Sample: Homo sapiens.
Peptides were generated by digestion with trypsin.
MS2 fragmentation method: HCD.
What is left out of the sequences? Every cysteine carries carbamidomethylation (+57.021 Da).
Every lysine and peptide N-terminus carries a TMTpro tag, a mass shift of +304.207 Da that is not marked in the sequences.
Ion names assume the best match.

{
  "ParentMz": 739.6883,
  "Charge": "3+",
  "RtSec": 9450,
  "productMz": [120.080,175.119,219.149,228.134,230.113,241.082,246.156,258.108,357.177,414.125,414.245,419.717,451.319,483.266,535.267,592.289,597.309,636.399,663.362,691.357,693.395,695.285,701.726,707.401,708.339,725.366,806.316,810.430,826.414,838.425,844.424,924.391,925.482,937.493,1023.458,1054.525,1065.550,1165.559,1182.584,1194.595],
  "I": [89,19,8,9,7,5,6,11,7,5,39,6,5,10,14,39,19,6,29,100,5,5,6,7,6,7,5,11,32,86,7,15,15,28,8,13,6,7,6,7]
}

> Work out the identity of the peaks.
| m/z | ion |
|---|---|
| 120.080 | immonium F |
| 175.119 | y1 |
| 228.134 | VQ internal |
| 230.113 | TQ internal |
| 246.156 | y2 |
| 258.108 | QE internal |
| 357.177 | VQE internal |
| 414.245 | y4 |
| 483.266 | y5-H3PO4 |
| 535.267 | b2 |
| 592.289 | b3 |
| 597.309 | y6-H3PO4 |
| 663.362 | a4 |
| 691.357 | b4 |
| 695.285 | y6 |
| 725.366 | y7-H3PO4 |
| 806.316 | y7-NH3 |
| 810.430 | a5 |
| 826.414 | y8-H3PO4 |
| 838.425 | b5 |
| 924.391 | y8 |
| 925.482 | y9-H3PO4 |
| 937.493 | b6 |
| 1023.458 | y9 |
| 1054.525 | y10-H3PO4 |
| 1065.550 | b7 |
| 1182.584 | y11-H3PO4 |
| 1194.595 | b8 |

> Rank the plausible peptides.
DDGVFVQEVTQNS[+79.9663]PAAR
Match probability: 0.99

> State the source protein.
Neuroblast differentiation-associated protein AHNAK (AHNAK, Q09666), residues 29 to 45.

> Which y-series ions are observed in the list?
y1, y2, y4, y6, y8 and y9.

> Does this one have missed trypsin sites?
There are none.

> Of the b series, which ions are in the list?
b2, b3, b4, b5, b6, b7 and b8.